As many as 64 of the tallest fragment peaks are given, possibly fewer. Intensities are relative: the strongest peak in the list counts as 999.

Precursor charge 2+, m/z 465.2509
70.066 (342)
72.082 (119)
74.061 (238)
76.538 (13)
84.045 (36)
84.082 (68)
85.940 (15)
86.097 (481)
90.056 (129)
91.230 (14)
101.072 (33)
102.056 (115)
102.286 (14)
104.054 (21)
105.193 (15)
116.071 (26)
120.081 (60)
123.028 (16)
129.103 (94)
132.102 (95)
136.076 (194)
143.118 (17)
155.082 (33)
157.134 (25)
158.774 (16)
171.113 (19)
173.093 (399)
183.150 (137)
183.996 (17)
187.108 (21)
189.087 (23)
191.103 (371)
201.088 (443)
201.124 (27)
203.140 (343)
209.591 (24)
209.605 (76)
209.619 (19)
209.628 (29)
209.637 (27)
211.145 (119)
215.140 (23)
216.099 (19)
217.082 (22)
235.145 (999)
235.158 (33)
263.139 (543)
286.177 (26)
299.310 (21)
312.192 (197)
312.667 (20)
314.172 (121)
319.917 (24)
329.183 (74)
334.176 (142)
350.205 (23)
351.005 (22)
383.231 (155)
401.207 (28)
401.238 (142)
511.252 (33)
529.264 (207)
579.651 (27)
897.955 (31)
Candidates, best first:
1. AELSQPLTA: almost certain, 99%
Modifications: none | Monoisotopic mass: 928.4866 Da | Precursor error: +0.7 ppm | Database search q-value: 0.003 | Protein: Retinoblastoma-binding protein 5 (RBBP5, Q15291) | Location: 522-530 | Neutral mass: 928.487 Da
What each peak is: 90.056 [y1] | 191.103 [y2] | 401.238 [y4] | 201.088 [b2] | 314.172 [b3] | 401.207 [b4] | 529.264 [b5] | 383.231 [y4-18] | 511.252 [b5-18] | 173.093 [a2] | 286.177 [a3] | 312.192 [int. PLT] | 329.183 [int. LSQ] | 70.066 [imm P] | 74.061 [imm T] | 84.045 [imm E-18] | 86.097 [imm L/I] | 101.072 [imm Q] | 102.056 [imm E]

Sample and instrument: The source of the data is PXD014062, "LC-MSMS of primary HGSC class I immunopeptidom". Sample source (organism): Homo sapiens. The peptides were measured without protease digestion. Mass spectrometer: Q Exactive HF.